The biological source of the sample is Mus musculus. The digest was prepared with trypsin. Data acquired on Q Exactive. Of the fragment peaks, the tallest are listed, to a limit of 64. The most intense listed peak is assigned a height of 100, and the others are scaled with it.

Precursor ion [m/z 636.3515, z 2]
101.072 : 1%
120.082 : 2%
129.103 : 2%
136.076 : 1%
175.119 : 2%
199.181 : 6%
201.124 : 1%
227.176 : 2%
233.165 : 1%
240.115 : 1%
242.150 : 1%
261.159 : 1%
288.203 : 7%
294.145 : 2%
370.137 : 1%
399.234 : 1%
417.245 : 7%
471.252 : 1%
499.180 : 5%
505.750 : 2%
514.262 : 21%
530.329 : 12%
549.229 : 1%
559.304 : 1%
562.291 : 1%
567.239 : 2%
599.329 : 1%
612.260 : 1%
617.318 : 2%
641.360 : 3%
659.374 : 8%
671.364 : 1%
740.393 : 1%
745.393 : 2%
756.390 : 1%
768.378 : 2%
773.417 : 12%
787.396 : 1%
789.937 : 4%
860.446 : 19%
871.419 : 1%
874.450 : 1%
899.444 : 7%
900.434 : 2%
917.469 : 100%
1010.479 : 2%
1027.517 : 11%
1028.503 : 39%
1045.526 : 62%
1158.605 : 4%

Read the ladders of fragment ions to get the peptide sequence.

Precursor at m/z 636.3515 and 2+, hence neutral mass 1270.688 Da.

With water plus a proton (19.018) as the starting point, the y ladder from the C-terminus reads:
y1 175.119: +156.101 = R
y2 288.203: +113.084 = L/I
y3 417.245: +129.042 = E
y4 530.329: +113.084 = L/I
y5 659.374: +129.045 = E
y6 773.417: +114.043 = N
y7 860.446: +87.029 = S
y8 917.469: +57.023 = G
y9 1045.526: +128.057 = Q
y10 1158.605: +113.079 = L/I
Whole peptide (MH+) minus the last y ion: 113.09 = L/I

matched_peptide = LLQGSNEIELR; calculated_mass = 1270.688 Da. Caveat: nothing in these steps tells L from I.

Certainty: 0.99
Peak annotations: 101.072 (immonium Q), 175.119 (y1), 199.181 (a2), 227.176 (b2), 242.150 (internal LQ), 288.203 (y2), 399.234 (y3-H2O), 417.245 (y3), 514.262 (y9-H2O 2+), 530.329 (y4), 641.360 (y5-H2O), 659.374 (y5), 756.390 (y6-NH3), 773.417 (y6), 860.446 (y7), 900.434 (y8-NH3), 917.469 (y8), 1027.517 (y9-H2O), 1028.503 (y9-NH3), 1045.526 (y9), 1158.605 (y10)